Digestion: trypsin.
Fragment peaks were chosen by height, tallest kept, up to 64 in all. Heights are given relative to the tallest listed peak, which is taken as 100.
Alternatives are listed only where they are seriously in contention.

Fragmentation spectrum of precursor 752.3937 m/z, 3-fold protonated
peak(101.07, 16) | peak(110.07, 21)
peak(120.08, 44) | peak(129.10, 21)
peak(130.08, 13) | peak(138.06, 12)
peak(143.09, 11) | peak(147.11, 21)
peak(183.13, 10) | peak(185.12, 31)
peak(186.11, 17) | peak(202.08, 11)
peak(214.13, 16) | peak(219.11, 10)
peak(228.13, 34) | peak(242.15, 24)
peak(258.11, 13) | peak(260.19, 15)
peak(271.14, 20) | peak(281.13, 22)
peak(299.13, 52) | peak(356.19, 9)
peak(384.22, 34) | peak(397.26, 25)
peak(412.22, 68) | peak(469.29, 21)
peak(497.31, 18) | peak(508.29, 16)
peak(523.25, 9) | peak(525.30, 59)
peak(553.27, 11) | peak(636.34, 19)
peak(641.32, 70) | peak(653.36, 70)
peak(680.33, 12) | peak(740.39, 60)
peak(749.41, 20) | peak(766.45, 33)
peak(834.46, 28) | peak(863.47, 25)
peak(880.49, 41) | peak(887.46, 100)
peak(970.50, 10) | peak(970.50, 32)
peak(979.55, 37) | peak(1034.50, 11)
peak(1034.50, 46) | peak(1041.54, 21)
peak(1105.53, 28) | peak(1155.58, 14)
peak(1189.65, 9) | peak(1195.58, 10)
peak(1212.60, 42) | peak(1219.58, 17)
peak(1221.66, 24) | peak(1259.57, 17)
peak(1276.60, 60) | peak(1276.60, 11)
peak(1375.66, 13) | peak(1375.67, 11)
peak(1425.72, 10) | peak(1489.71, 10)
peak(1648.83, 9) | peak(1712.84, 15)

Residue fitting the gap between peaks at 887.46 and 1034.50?
Here the gap is 147.04, a match for methionine (M) with oxidation with its residue mass of 147.04.

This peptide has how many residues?
A total of 20 residues.

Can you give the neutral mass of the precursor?
2254.159 Da = 3 × (m/z − 1.00728).

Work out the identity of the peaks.
y1 +K (147.11), y2 +L (260.19), y3 +H (397.26), y5 +DE (641.32), y6 +V (740.39), y7 +F (887.46), y8 +M(ox) (1034.50), y9 +A (1105.53), y9²⁺ (553.27), y10 +N (1219.58), y11 +G (1276.60), y12 +V (1375.67), y13 +N (1489.71), b3 +PSN (299.13), b4 +L (412.22), b5 +L (525.30), b6 +Q (653.36), b7 +L (766.45), b8 +N (880.49), b9 +V (979.55), b12 +GNA (1221.66), y4-H2O (508.29), y8-CH4SO (970.50), y9-CH4SO (1041.54), y10-CH4SO (1155.58), y11-CH4SO (1212.60), y11-NH3 (1259.57), y13-CH4SO (1425.72), y17-NH3²⁺ (970.50), b3-H2O (281.13), b6-NH3 (636.34), b7-NH3 (749.41), b16-NH3 (1712.84), a4 (384.22), a5 (497.31), int NL (228.13), int LQ (242.15), int QLN (356.19), immonium Q (101.07), immonium H (110.07), immonium F (120.08)

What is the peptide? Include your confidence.
PSNLLQLNVGNAM(ox)FVDEHLK
Confidence in the match: probable

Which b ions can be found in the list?
b3, b4, b5, b6, b7, b8, b9 and b12.